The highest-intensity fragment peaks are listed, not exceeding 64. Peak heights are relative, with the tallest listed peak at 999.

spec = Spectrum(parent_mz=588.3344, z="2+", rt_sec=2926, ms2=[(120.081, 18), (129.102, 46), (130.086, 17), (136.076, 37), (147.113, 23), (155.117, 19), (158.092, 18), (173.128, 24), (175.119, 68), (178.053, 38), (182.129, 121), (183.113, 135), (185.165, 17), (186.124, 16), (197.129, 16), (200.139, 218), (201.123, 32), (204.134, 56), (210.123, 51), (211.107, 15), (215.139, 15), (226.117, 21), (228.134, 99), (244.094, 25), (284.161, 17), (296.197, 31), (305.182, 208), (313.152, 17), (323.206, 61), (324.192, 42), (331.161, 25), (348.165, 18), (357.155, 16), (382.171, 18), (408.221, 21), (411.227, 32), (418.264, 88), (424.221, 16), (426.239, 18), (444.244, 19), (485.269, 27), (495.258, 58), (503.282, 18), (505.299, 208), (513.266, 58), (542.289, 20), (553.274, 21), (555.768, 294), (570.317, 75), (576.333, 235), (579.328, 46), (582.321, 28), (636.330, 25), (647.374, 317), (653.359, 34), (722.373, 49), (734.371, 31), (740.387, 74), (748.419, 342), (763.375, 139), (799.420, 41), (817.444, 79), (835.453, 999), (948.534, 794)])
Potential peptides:
- QVISTAASLTGK, probability 99%
Elemental formula: C50H90N14O18
Cleavages seen: 10 of 11
Species: Chlamydomonas reinhardtii
Order not shown by the fragments: Q1-V2
Peak annotations:
- 129.102: y1-H2O
- 130.086: y1-NH3
- 147.113: y1
- 173.128: internal IS-CO
- 183.113: internal IS-H2O
- 186.124: y2-H2O
- 197.129: internal LT-H2O
- 200.139: a2
- 201.123: internal IS
- 204.134: y2
- 210.123: b2-H2O
- 211.107: b2-NH3
- 215.139: internal LT
- 228.134: b2
- 305.182: y3
- 323.206: b3-H2O
- 324.192: y7++
- 331.161: internal STAA
- 411.227: b4-NH3
- 418.264: y4
- 505.299: y5
- 576.333: y6
- 579.328: parent-H2O++
- 582.321: b6-H2O
- 647.374: y7
- 653.359: b7-H2O
- 740.387: b8-H2O
- 748.419: y8
- 817.444: y9-H2O
- 835.453: y9
- 948.534: y10

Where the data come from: Taxon: Chlamydomonas reinhardtii. The sample: material: isolated lipid droplets; treatment: nitrogen starvation; genotype: abhd1-1 knockout. The sample was digested using trypsin. The instrument in this experiment was Q Exactive HF.